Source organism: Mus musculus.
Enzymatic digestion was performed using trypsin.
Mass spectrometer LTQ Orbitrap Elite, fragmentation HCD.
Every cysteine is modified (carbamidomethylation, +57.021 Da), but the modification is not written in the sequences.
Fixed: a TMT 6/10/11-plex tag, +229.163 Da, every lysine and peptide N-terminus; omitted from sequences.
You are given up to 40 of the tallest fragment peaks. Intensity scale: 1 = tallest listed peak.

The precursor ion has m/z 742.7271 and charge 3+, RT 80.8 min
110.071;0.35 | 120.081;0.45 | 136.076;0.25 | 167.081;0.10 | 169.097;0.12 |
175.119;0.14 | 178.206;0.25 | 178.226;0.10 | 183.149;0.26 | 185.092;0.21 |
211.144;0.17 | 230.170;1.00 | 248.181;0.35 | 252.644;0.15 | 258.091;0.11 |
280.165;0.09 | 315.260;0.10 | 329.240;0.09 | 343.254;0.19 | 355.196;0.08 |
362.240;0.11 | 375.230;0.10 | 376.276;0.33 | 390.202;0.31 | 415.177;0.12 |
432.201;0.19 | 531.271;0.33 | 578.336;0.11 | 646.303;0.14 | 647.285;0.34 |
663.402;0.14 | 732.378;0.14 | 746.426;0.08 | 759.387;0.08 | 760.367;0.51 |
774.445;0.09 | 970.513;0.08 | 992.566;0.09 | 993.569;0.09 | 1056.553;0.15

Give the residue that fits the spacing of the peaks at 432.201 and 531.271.
The residue matching the gap of 99.070 is valine (V), residue mass 99.068.

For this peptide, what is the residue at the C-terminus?
Arginine (R).

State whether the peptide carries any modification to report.
No, nothing to report.

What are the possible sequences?
1) CPCLPLLSPSLLDVPCR, probability 0.99

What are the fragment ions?
m/z 175.119: y1
m/z 432.201: y3
m/z 531.271: y4
m/z 646.303: y5
m/z 759.387: y6
m/z 1056.553: y9
m/z 390.202: b1
m/z 647.285: b3
m/z 760.367: b4
m/z 970.513: b6
m/z 415.177: y3-NH3
m/z 732.378: a4
m/z 230.170: cleaved tag

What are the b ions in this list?
b1, b3, b4 and b6.

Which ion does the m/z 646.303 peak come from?
m/z 646.303, ion y5, the last 5 residues (DVPCR), charge 1+.

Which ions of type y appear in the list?
y1, y3, y4, y5, y6 and y9.